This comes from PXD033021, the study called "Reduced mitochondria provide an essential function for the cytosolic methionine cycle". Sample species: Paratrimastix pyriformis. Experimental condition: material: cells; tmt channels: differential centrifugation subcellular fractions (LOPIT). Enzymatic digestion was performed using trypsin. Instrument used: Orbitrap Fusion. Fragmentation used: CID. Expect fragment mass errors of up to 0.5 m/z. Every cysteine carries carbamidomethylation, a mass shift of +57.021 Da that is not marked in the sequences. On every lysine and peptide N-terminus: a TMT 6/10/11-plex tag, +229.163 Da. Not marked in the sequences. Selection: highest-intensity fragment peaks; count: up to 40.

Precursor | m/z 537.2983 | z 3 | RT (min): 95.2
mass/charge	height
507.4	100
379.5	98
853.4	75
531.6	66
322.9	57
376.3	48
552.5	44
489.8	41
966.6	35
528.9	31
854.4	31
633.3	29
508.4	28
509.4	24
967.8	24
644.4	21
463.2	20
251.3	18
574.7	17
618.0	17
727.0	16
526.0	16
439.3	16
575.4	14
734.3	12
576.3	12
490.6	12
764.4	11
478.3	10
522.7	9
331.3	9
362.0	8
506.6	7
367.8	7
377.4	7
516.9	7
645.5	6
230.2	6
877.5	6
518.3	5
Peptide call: TPFYDLHMK - 0.99
Chemical formula: C70[13C]8H118N14[15N]2O18S | Intensity explained: 65% | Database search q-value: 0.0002 | Measured neutral mass: 1608.873 Da
Peak labels:
322.9	y3++
331.3	b1
376.3	y1
377.4	y1 isotope
379.5	y4++
507.4	y2
508.4	y2 isotope
518.3	y6++
531.6	p-H2O+++
552.5	b7++
575.4	b3
618.0	b8++
644.4	y3
645.5	y3 isotope
853.4	b5
854.4	b5 isotope
966.6	b6